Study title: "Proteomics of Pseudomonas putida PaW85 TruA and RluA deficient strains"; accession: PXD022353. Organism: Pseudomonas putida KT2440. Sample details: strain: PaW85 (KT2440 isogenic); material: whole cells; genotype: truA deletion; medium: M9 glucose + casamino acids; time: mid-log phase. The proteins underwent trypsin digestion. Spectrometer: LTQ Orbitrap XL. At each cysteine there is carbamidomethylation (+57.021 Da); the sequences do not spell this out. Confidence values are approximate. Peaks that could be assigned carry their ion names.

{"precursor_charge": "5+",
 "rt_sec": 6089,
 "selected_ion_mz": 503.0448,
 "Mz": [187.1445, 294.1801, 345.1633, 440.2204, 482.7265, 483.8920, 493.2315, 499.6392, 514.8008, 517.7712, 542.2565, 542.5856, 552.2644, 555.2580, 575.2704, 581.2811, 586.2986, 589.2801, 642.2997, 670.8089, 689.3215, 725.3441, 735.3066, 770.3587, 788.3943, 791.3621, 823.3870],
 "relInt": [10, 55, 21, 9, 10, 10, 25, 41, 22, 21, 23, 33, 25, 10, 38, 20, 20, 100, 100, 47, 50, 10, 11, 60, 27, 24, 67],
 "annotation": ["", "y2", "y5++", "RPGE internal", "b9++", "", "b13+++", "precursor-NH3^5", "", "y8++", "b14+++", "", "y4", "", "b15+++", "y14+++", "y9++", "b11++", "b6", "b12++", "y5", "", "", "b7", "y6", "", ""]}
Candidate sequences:
* AMRPGEQHGVNYHFVVHEEFK | firm
Modifications: none | Elemental formula: C113H163N33O31S | Monoisotopic mass: 2510.1913 Da | Precursor error: -1.5 ppm | Explained intensity: 78% | Bond coverage: 11 of 20 | Protein's organism: Pseudomonas putida